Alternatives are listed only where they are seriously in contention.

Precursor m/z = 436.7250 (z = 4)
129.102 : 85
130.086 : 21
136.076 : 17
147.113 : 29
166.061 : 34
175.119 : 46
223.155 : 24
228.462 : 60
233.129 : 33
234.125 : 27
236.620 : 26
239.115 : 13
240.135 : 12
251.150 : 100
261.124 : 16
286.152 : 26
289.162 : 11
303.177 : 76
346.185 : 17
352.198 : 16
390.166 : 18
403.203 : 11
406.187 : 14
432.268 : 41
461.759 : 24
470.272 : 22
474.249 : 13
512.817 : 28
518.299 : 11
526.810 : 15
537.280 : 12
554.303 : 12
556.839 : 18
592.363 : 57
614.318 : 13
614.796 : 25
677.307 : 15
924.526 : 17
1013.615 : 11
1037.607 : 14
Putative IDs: {"WRFPARPGTTGGGGGGGR": "90%"}
Modifications: none; Molecular formula: C75H114N28O21; Precursor error: -0.3 ppm; Share of listed intensity explained: 9%; Cleavages seen: 5 of 17; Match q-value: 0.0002; Protein: Histone-lysine N-methyltransferase 2A (KMT2A, Q03164); Species: Homo sapiens; Residues the ladder does not order: W1-G11
Marked peaks:
| m/z | ion |
|---|---|
| 175.119 | y1 |
| 289.162 | y3 |
| 346.185 | y4 |
| 403.203 | y5 |
| 614.318 | b11^2 |

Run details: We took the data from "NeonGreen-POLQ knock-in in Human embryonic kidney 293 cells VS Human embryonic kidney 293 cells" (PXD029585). Sample: Homo sapiens. Sample conditions: strain: HEK-293T; material: nuclear extract; extract: mNeonGreen-Trap immunoprecipitation. Protein cleavage by trypsin. Spectra were recorded on Orbitrap Exploris 480 using HCD fragmentation.